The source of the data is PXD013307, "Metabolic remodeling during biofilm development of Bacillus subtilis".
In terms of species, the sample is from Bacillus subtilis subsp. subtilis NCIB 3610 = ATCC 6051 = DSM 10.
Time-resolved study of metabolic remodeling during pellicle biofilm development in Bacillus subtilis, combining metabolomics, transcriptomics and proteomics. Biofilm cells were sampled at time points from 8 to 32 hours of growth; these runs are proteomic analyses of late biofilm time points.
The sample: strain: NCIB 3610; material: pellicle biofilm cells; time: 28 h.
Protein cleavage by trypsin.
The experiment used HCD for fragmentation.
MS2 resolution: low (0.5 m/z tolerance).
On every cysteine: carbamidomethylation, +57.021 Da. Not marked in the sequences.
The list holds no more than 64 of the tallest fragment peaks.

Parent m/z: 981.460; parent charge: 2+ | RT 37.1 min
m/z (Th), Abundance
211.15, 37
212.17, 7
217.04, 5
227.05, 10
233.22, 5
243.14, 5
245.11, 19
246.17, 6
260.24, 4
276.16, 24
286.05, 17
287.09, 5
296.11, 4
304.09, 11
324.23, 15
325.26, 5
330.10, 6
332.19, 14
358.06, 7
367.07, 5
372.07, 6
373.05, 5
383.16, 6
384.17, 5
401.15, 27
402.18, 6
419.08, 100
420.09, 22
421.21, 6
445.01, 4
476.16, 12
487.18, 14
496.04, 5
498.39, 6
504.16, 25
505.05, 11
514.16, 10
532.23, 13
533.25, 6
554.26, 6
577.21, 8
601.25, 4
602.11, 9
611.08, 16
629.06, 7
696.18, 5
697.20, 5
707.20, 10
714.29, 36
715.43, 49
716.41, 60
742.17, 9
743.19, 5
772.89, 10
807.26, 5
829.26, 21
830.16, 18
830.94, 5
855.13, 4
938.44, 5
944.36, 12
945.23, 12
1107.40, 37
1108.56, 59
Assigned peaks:
y_2 +TR: 276.16
y_4 +AE: 476.16
y_5 +T: 577.21
y_6 +H: 714.29
y_7 +D: 829.26
y_8 +D: 944.36
y_9 +Y: 1107.40
y_9²⁺: 554.26
y_13²⁺: 772.89
b_3 +SSE: 304.09
b_4 +D: 419.08
b_5 +I: 532.23
b_7 +PL: 742.17
b_3-H2O: 286.05
b_4-H2O: 401.15
b_5-H2O: 514.16
a_5: 504.16
a_6: 601.25
b_6-H2O or y_10²⁺: 611.08
b_4-H2O M+1: 402.18
b_4 M+1: 420.09
b_5 M+1: 533.25
b_7 M+1: 743.19
Candidate: SSEDIPLIYDDHTAETR
Confidence: almost certain
Also possible: none
Backbone bonds with an ion: 11 of 16
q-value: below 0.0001
From protein: UPF0354 protein YtpQ (ytpQ, O34496)
Species: Bacillus subtilis
Residues whose order the peaks leave open: S1-E3, P6-L7, A14-E15, T16-R17